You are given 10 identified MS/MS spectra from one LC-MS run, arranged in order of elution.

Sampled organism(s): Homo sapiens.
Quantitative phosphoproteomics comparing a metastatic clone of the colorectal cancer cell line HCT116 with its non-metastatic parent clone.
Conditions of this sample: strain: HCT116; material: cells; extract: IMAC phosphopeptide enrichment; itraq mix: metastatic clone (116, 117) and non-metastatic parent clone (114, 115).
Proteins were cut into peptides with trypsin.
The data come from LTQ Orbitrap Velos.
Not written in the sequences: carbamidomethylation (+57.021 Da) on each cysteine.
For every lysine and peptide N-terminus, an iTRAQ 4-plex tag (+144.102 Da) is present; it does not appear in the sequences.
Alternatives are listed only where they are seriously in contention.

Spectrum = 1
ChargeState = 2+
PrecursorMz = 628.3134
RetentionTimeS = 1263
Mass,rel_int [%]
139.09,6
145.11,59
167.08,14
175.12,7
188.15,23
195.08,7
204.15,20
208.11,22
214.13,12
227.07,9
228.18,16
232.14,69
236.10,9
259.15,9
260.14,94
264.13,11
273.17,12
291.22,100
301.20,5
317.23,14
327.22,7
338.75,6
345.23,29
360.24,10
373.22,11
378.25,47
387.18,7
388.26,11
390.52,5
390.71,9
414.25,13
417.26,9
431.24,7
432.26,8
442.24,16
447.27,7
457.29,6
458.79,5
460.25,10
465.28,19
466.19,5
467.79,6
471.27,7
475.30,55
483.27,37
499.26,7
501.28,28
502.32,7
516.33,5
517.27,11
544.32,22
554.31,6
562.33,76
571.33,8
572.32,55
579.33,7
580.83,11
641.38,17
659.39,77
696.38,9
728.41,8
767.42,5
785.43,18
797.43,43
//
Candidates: {"DISGPS[+79.9663]PSK": "probable", "DIS[+79.9663]GPSPSK": "outside chance"}
Matched peaks for the first candidate:
| m/z | ion |
|---|---|
| 291.22 | y1+ |
| 378.25 | y2+ |
| 475.30 | y3+ |
| 260.14 | b1+ |
| 373.22 | b2+ |
| 460.25 | b3+ |
| 517.27 | b4+ |
| 360.24 | y2-H2O+ |
| 457.29 | y3-H2O+ |
| 544.32 | y4-H3PO4+ |
| 641.38 | y5-H3PO4+ |
| 785.43 | y7-H3PO4+ |
| 442.24 | b3-H2O+ |
| 499.26 | b4-H2O+ |
| 232.14 | a1+ |
| 345.23 | a2+ |
| 432.26 | a3+ |
| 579.33 | precursor-H3PO4++ |
| 145.11 | intact tag |

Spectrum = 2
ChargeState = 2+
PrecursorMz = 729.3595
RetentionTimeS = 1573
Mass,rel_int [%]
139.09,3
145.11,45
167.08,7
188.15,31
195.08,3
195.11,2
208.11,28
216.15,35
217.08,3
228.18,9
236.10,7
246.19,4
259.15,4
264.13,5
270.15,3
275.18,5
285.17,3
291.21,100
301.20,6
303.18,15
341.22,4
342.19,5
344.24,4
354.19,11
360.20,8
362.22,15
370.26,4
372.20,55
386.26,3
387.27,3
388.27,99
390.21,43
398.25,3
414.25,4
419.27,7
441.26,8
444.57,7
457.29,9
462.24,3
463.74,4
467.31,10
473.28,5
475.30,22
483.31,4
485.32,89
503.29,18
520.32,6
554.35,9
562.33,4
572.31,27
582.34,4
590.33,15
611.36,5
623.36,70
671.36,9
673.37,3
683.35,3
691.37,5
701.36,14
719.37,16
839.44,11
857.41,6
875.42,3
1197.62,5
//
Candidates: {"ASSLSESS[+79.9663]PPK": "probable"}
Matched peaks:
| m/z | ion |
|---|---|
| 291.21 | y1+ |
| 388.27 | y2+ |
| 485.32 | y3+ |
| 216.15 | b1+ |
| 303.18 | b2+ |
| 390.21 | b3+ |
| 503.29 | b4+ |
| 590.33 | b5+ |
| 719.37 | b6+ |
| 370.26 | y2-H2O+ |
| 467.31 | y3-H2O+ |
| 285.17 | b2-H2O+ |
| 372.20 | b3-H2O+ |
| 572.31 | b5-H2O+ |
| 701.36 | b6-H2O+ |
| 875.42 | b8-H3PO4+ |
| 188.15 | a1+ |
| 275.18 | a2+ |
| 362.22 | a3+ |
| 475.30 | a4+ |
| 562.33 | a5+ |
| 691.37 | a6+ |
| 195.11 | int PP |
| 217.08 | int SE |
| 145.11 | intact tag |

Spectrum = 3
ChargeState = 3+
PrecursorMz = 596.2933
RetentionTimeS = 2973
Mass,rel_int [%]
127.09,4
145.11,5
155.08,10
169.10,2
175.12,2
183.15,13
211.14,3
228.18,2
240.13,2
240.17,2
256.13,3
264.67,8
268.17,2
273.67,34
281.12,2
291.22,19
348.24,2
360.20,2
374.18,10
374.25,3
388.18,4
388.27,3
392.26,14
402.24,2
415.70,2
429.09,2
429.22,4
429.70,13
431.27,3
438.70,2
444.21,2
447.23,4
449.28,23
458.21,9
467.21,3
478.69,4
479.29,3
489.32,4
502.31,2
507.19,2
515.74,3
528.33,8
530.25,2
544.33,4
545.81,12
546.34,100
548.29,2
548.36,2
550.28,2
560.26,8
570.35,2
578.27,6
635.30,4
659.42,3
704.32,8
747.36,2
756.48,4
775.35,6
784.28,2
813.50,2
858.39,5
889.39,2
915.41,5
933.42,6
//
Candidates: {"TNSMGS[+79.9663]ATGPLPGTK": "secure"}
Matched peaks:
| m/z | ion |
|---|---|
| 291.22 | y1+ |
| 392.26 | y2+ |
| 449.28 | y3+ |
| 546.34 | y4+ |
| 273.67 | y4++ |
| 659.42 | y5+ |
| 756.48 | y6+ |
| 813.50 | y7+ |
| 360.20 | b2+ |
| 447.23 | b3+ |
| 578.27 | b4+ |
| 635.30 | b5+ |
| 374.25 | y2-H2O+ |
| 431.27 | y3-H2O+ |
| 528.33 | y4-H2O+ |
| 264.67 | y4-H2O++ |
| 429.22 | b3-H2O+ |
| 560.26 | b4-H2O+ |
| 704.32 | b6-H3PO4+ |
| 784.28 | b6-H2O+ |
| 775.35 | b7-H3PO4+ |
| 933.42 | b9-H3PO4+ |
| 550.28 | a4+ |
| 127.09 | int GP-CO |
| 155.08 | int GP |
| 183.15 | int PL-CO |
| 211.14 | int PL |
| 256.13 | int TGP |
| 268.17 | int GPL |
| 145.11 | intact tag |

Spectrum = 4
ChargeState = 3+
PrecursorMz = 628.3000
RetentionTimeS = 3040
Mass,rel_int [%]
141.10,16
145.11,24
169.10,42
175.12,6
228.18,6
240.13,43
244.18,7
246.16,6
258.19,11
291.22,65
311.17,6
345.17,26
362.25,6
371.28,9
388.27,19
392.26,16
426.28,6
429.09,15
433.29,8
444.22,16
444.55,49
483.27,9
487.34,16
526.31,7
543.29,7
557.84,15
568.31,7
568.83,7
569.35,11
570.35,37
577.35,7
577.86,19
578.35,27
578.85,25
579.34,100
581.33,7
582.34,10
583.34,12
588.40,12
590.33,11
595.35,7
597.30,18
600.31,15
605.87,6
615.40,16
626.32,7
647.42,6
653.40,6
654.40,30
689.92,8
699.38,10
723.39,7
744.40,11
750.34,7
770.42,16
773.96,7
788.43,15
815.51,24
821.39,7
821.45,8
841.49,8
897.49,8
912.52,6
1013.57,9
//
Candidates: {"LQS[+79.9663]AGSAM[+15.9949]PTSSSFK": "probable", "LQSAGS[+79.9663]AM[+15.9949]PTSSSFK": "outside chance"}
Matched peaks for the first candidate:
| m/z | ion |
|---|---|
| 291.22 | y1+ |
| 699.38 | y5+ |
| 897.49 | y7+ |
| 444.22 | y12+++ |
| 258.19 | b1+ |
| 526.31 | b4-H3PO4+ |
| 583.34 | b5-H3PO4+ |
| 750.34 | b6-H2O+ |
| 145.11 | intact tag |

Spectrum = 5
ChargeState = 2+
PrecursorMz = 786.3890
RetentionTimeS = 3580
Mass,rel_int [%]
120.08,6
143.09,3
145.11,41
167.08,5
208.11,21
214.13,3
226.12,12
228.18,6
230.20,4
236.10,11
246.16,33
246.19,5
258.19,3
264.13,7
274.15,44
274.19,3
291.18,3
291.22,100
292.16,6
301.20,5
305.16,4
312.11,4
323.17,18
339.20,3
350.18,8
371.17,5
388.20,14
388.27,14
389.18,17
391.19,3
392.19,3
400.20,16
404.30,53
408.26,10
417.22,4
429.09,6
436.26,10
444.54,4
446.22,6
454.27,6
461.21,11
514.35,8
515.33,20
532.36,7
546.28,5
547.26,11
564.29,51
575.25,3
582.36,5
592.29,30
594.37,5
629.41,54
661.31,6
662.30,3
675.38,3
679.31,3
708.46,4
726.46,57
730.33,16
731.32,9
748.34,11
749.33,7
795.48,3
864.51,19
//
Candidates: {"ENGFSS[+79.9663]PPQIK": "secure"}
Matched peaks:
| m/z | ion |
|---|---|
| 291.22 | y1+ |
| 404.30 | y2+ |
| 532.36 | y3+ |
| 629.41 | y4+ |
| 726.46 | y5+ |
| 564.29 | y8++ |
| 274.15 | b1+ |
| 388.20 | b2+ |
| 592.29 | b4+ |
| 679.31 | b5+ |
| 274.19 | y1-NH3+ |
| 514.35 | y3-H2O+ |
| 515.33 | y3-NH3+ |
| 795.48 | y6-H3PO4+ |
| 371.17 | b2-NH3+ |
| 575.25 | b4-NH3+ |
| 661.31 | b5-H2O+ |
| 662.30 | b5-NH3+ |
| 748.34 | b6-H3PO4+ |
| 246.16 | a1+ |
| 417.22 | a3+ |
| 226.12 | int PQ |
| 323.17 | int PPQ |
| 339.20 | int PQI |
| 436.26 | int PPQI |
| 120.08 | Imm-F |
| 145.11 | intact tag |

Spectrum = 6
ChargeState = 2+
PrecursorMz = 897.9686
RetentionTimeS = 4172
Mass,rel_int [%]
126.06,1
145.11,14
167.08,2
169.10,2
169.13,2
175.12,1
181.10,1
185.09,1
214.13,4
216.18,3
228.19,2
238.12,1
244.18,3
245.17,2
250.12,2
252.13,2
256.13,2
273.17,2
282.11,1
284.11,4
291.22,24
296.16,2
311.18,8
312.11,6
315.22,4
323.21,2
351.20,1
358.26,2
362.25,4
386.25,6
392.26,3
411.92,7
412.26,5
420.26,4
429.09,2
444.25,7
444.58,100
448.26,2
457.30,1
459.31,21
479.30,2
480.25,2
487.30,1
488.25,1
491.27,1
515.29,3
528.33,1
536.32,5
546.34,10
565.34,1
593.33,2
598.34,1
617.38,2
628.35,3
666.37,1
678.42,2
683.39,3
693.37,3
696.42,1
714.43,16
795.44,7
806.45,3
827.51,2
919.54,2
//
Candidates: {"S[+79.9663]PPTTM[+15.9949]LLPASPAK": "secure"}
Matched peaks:
| m/z | ion |
|---|---|
| 291.22 | y1+ |
| 362.25 | y2+ |
| 459.31 | y3+ |
| 546.34 | y4+ |
| 617.38 | y5+ |
| 714.43 | y6+ |
| 827.51 | y7+ |
| 312.11 | b1+ |
| 528.33 | y4-H2O+ |
| 696.42 | y6-H2O+ |
| 311.18 | b2-H3PO4+ |
| 284.11 | a1+ |
| 238.12 | int PAS-H2O |
| 256.13 | int PAS |
| 296.16 | int PPT |
| 145.11 | intact tag |

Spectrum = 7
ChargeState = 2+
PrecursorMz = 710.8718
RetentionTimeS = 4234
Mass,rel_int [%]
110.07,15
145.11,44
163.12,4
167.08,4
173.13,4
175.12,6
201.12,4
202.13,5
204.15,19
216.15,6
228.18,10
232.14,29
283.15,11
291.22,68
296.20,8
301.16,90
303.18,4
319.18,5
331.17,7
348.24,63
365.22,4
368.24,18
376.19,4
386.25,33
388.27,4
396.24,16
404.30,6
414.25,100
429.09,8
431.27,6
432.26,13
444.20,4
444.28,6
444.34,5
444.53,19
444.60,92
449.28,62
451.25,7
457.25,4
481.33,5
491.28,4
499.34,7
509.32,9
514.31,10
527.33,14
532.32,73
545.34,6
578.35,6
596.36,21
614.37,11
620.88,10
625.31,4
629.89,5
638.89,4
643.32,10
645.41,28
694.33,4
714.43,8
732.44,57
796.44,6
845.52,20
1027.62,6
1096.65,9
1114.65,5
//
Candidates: {"SS[+79.9663]LLSLM[+15.9949]TGK": "probable", "SSLLS[+79.9663]LM[+15.9949]TGK": "outside chance"}
Matched peaks for the first candidate:
| m/z | ion |
|---|---|
| 291.22 | y1+ |
| 348.24 | y2+ |
| 449.28 | y3+ |
| 796.44 | y6+ |
| 232.14 | b1+ |
| 625.31 | b4+ |
| 431.27 | y3-H2O+ |
| 432.26 | y3-NH3+ |
| 532.32 | y4-CH4SO+ |
| 645.41 | y5-CH4SO+ |
| 732.44 | y6-CH4SO+ |
| 845.52 | y7-CH4SO+ |
| 301.16 | b2-H3PO4+ |
| 414.25 | b3-H3PO4+ |
| 527.33 | b4-H3PO4+ |
| 614.37 | b5-H3PO4+ |
| 694.33 | b5-H2O+ |
| 204.15 | a1+ |
| 173.13 | int LS-CO |
| 201.12 | int LS |
| 145.11 | intact tag |

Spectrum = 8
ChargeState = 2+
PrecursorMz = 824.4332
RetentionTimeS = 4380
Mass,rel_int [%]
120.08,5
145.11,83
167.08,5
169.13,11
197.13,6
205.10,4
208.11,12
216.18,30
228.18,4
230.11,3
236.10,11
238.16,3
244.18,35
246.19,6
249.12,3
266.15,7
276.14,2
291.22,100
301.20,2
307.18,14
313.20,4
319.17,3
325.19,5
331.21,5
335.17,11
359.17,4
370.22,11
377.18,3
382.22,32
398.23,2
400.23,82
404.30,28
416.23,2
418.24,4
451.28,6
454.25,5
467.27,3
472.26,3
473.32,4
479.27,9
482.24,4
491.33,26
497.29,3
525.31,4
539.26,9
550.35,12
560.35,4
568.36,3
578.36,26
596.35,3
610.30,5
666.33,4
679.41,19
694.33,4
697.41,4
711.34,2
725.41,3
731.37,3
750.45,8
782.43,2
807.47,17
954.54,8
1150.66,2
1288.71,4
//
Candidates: {"VSS[+79.9663]PVFGATSSIK": "secure"}
Matched peaks:
| m/z | ion |
|---|---|
| 291.22 | y1+ |
| 404.30 | y2+ |
| 491.33 | y3+ |
| 578.36 | y4+ |
| 679.41 | y5+ |
| 750.45 | y6+ |
| 807.47 | y7+ |
| 954.54 | y8+ |
| 1150.66 | y10+ |
| 244.18 | b1+ |
| 331.21 | b2+ |
| 694.33 | b5+ |
| 473.32 | y3-H2O+ |
| 560.35 | y4-H2O+ |
| 313.20 | b2-H2O+ |
| 400.23 | b3-H3PO4+ |
| 497.29 | b4-H3PO4+ |
| 596.35 | b5-H3PO4+ |
| 216.18 | a1+ |
| 666.33 | a5+ |
| 169.13 | int PV-CO |
| 197.13 | int PV |
| 205.10 | int FG |
| 230.11 | int GAT |
| 276.14 | int FGA |
| 377.18 | int FGAT |
| 472.26 | int PVFGA |
| 120.08 | Imm-F |
| 145.11 | intact tag |

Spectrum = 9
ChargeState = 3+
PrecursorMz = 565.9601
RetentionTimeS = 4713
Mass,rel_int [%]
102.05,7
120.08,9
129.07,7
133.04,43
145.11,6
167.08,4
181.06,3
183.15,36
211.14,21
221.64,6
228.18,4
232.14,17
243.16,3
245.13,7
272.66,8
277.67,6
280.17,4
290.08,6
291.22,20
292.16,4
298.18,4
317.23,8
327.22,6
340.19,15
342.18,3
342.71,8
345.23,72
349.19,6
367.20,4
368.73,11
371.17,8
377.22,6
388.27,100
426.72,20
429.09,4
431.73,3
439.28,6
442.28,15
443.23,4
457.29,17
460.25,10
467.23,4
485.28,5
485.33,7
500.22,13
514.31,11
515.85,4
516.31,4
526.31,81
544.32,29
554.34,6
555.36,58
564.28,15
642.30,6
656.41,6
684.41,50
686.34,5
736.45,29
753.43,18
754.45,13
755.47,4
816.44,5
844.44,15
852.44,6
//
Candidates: {"SIPLECPLSS[+79.9663]PK": "probable"}
Matched peaks:
| m/z | ion |
|---|---|
| 291.22 | y1+ |
| 388.27 | y2+ |
| 642.30 | y4+ |
| 852.44 | y6+ |
| 426.72 | y6++ |
| 232.14 | b1+ |
| 345.23 | b2+ |
| 442.28 | b3+ |
| 555.36 | b4+ |
| 684.41 | b5+ |
| 844.44 | b6+ |
| 457.29 | y3-H3PO4+ |
| 544.32 | y4-H3PO4+ |
| 272.66 | y4-H3PO4++ |
| 754.45 | y6-H3PO4+ |
| 327.22 | b2-H2O+ |
| 317.23 | a2+ |
| 656.41 | a5+ |
| 816.44 | a6+ |
| 183.15 | int IP-CO |
| 211.14 | int IP |
| 280.17 | int PLS-H2O |
| 290.08 | int EC |
| 298.18 | int PLS |
| 340.19 | int PLE |
| 371.17 | int CPL |
| 500.22 | int PLEC |
| 102.05 | Imm-E |
| 133.04 | Imm-C(cam) |
| 145.11 | intact tag |

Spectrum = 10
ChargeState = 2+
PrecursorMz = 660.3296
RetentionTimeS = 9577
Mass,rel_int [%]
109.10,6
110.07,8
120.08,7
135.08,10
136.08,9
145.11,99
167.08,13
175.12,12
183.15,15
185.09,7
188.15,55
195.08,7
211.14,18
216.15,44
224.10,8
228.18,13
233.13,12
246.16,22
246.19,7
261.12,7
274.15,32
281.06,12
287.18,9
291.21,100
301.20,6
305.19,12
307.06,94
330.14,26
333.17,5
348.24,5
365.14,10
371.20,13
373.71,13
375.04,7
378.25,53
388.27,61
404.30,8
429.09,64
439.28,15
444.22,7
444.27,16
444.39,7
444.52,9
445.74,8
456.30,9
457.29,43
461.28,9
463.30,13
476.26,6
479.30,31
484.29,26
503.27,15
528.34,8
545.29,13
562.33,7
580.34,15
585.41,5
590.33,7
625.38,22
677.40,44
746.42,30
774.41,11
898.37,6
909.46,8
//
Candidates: {"APYS[+79.9663]PTTSK": "secure"}
Matched peaks:
| m/z | ion |
|---|---|
| 291.21 | y1+ |
| 378.25 | y2+ |
| 479.30 | y3+ |
| 580.34 | y4+ |
| 677.40 | y5+ |
| 216.15 | b1+ |
| 476.26 | b3+ |
| 461.28 | y3-H2O+ |
| 562.33 | y4-H2O+ |
| 746.42 | y6-H3PO4+ |
| 373.71 | y6-H3PO4++ |
| 545.29 | b4-H3PO4+ |
| 188.15 | a1+ |
| 136.08 | Imm-Y |
| 145.11 | intact tag |